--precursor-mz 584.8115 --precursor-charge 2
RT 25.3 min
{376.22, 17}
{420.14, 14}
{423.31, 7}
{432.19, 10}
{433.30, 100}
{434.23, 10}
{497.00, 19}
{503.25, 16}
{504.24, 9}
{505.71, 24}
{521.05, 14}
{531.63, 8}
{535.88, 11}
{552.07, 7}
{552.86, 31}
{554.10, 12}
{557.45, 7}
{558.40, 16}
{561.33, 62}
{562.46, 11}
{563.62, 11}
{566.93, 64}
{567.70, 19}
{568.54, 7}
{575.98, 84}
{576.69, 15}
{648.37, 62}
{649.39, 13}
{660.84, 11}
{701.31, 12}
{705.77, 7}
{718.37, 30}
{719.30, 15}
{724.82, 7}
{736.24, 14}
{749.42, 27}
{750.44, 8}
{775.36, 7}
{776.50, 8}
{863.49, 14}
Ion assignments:
- 376.22: y1
- 433.30: y2
- 561.33: y3
- 648.37: y4
- 749.42: y5
- 863.49: y6
- 432.19: y6 2+
- 420.14: b4
- 736.24: b7
- 423.31: y6-H2O 2+
- 503.25: b5-H2O
- 718.37: b7-H2O
- 775.36: b8-H2O
- 575.98: prec-H2O 2+
- 434.23: y2 M+1
- 562.46: y3 M+1
- 649.39: y4 M+1
- 750.44: y5 M+1
Interpretation: TGFNTSQGK(tmt)
Reliability: 99%
PTMs: a TMT 6/10/11-plex tag on K9 | Molecular formula: C47[13C]4H82N13[15N]O17 | Calculated mass: 1167.6087 Da | Cleavages seen: 6 of 8 | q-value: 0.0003 | Measured neutral mass: 1167.608 Da | Order not fixed by the main ion series: T1-F3

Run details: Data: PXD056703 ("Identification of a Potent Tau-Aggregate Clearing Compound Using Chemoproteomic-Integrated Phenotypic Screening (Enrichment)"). The origin of the sample is Homo sapiens. Experimental condition: strain: SH-SY5Y; material: cell lysate; extract: streptavidin enrichment of probe-labelled proteins. Proteolysis was carried out with trypsin. The peptide ions were fragmented by CID; the mass spectrometer was Orbitrap Fusion Lumos. Fragment masses are of low resolution, good to about 0.5 m/z.